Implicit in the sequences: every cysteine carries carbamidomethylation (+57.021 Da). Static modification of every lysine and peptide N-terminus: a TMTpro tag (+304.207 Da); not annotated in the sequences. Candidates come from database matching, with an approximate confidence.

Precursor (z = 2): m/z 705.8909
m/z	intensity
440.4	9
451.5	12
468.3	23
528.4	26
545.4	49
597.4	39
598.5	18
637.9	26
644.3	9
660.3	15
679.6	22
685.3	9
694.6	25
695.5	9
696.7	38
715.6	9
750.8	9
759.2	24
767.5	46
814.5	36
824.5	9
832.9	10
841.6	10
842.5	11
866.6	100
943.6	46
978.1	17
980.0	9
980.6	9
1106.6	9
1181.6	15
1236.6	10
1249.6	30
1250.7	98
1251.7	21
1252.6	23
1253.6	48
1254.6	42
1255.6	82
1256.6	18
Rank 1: YEVAVPLCR
Est. probability: 99%
Alternative assignments: none
Modifications: only the fixed ones | Molecular formula: C57[13C]7H104N14[15N]2O17S | Calculated monoisotopic mass: 1409.7662 Da | Intensity explained: 42% | Bonds covered: 5 of 8 | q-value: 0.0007 | Neutral mass: 1409.767 Da | Stretches of unproven order: P6-R9
Labelled peaks: a1 (440.4), b1 (468.3), y4-NH3 (528.4), y4 (545.4), b2 (597.4), b2 iso1 (598.5), y5 (644.3), precursor-H2O^2+ (696.7), y6 (715.6), b4 (767.5), y7 (814.5), b5 (866.6), y8 (943.6)

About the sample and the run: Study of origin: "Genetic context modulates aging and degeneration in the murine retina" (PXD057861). organism=Mus musculus. Recorded for this sample: material: retina; mixed conditions: nine mouse strains at 4, 12 and 18 months, both sexes, plus pooled carrier channel. For digestion, trypsin was used. Mass spectrometer: Orbitrap Eclipse. Fragmentation method: CID. Fragments were measured at unit resolution, so match them within 0.5 m/z.